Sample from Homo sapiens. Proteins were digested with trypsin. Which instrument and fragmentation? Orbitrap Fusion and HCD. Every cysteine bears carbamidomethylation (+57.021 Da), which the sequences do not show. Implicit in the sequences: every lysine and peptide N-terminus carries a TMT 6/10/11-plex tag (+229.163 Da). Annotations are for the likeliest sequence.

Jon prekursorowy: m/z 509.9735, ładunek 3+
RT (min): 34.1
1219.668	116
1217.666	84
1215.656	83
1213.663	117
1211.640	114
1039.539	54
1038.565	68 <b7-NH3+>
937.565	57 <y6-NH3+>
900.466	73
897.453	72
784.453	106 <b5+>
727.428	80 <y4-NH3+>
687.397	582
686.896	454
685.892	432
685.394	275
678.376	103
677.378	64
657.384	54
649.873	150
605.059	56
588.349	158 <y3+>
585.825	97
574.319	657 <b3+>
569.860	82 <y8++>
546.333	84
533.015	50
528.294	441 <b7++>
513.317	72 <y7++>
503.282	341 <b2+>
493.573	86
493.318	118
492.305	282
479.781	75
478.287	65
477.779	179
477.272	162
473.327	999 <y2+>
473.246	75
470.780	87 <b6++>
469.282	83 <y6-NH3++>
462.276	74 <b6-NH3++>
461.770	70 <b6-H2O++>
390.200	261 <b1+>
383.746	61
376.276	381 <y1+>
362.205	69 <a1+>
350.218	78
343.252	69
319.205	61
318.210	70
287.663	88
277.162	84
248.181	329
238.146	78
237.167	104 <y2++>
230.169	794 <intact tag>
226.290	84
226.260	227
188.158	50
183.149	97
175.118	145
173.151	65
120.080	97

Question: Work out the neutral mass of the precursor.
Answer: Mass (neutral) 1526.899 Da, computed as (m/z − 1.00728) × 3.

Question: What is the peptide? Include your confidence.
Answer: CLAPIRDPK
Probability correct: 0.99

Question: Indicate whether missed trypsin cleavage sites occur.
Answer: Uncut after R6; total 1.

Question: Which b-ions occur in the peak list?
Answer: b1, b2, b3, b5, b6 and b7.